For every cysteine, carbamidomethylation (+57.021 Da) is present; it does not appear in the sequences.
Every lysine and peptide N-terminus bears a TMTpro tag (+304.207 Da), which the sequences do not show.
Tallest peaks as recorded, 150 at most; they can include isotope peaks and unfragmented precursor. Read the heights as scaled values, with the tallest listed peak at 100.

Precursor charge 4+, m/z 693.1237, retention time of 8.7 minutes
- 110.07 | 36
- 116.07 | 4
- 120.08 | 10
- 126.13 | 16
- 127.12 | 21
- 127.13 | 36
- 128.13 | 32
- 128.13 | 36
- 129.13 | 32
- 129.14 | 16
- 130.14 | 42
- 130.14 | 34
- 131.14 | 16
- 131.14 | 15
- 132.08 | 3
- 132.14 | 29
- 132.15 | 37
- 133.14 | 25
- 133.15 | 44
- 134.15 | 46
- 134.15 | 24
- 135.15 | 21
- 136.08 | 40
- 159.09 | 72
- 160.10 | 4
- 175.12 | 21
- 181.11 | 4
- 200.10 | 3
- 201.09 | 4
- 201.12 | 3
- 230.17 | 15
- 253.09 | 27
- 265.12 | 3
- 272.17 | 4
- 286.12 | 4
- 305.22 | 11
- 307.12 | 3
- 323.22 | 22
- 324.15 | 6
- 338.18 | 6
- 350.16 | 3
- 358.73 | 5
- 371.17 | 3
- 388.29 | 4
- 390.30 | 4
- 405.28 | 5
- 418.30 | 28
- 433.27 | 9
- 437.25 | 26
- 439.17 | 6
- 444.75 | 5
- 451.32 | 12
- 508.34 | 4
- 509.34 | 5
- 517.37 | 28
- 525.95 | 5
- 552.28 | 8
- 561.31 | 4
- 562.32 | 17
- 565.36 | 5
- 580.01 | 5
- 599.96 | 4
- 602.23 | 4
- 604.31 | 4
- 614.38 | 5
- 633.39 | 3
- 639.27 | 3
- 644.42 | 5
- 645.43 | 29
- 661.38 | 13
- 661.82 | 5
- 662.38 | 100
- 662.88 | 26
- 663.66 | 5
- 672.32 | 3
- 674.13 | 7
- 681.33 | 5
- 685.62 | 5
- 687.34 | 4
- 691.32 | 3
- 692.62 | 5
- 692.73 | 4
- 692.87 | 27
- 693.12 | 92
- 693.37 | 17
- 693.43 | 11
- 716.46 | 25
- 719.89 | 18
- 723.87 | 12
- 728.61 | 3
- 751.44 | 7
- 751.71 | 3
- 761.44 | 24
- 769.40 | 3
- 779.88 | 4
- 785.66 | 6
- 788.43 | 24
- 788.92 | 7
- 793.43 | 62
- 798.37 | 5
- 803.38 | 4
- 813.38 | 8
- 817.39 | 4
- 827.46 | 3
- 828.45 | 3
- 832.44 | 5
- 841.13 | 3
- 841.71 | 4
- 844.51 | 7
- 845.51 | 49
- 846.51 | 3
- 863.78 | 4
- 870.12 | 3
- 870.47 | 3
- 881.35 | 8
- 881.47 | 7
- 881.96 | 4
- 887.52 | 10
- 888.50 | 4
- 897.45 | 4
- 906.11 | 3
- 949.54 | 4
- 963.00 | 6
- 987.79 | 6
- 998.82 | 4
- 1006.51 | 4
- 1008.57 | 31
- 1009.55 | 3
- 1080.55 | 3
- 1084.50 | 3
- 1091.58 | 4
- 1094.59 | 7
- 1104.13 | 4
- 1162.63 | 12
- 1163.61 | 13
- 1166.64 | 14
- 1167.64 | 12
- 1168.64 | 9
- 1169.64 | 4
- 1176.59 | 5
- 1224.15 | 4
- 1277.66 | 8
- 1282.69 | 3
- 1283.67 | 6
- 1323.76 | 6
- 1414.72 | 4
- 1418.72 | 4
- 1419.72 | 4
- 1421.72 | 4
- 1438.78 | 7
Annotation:
* 662.38 = y8^2
* 693.12 = parent^4
* 159.09 = W immonium
* 845.51 = b5
* 134.15 = reporter
* 133.15 = reporter
* 130.14 = reporter
* 136.08 = Y immonium
* 132.15 = reporter
* 128.13 = reporter
* 110.07 = H immonium
* 127.13 = reporter
* 130.14 = reporter
* 129.13 = reporter
* 128.13 = reporter
* 1008.57 = b6
* 132.14 = reporter
* 645.43 = b3
* 418.30 = b1
* 517.37 = b2
* 253.09 = int. HD
* 662.88 = y8^2 isotope
* 437.25 = y3
* 133.14 = reporter
* 716.46 = b4
* 788.43 = y10^2
* 134.15 = reporter
* 127.12 = reporter
* 175.12 = y1
* 135.15 = reporter
* 719.89 = y9^2
* 693.37 = parent^4 isotope
* 126.13 = reporter
* 129.14 = reporter
* 131.14 = reporter
* 131.14 = reporter
* 723.87 = b9^2
* 305.22 = intact tag
* 887.52 = int. PIKED
* 552.28 = y4
* 881.47 = y11^2
* 788.92 = y10^2 isotope
* 1438.78 = y9
* 439.17 = int. WHD
* 338.18 = y2
* 1323.76 = y8
* 324.15 = int. WH
* 963.00 = y12^2
* 525.95 = y10^3
* 1176.59 = y16^2
* 602.23 = int. YWHD
* 160.10 = W immonium isotope
* 390.30 = a1
* 201.09 = int. AE
* 200.10 = int. QA
* 751.71 = y15^3
* 846.51 = b5 isotope
Candidate: LVQAEYWHDPIKEDVYR
Estimated confidence: secure
PTMs: only the fixed ones; Chemical formula: C116[13C]14H195N27[15N]4O35; Theoretical neutral mass: 2768.4783 Da; Intensity explained: 68%; Bonds covered: 13 of 16; Protein's organism: Homo sapiens; Observed mass: 2768.466 Da; Residues whose order the peaks leave open: P10-E13

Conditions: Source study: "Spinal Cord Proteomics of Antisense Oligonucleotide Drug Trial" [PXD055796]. Origin (species): Homo sapiens. Conditions of this sample: run type: fraction series; material: spinal cord tissue; extract: high-pH reversed-phase peptide fraction; fraction: 86. Proteins were digested with trypsin. Mass spectrometer: Orbitrap Astral. Fragmentation method: HCD.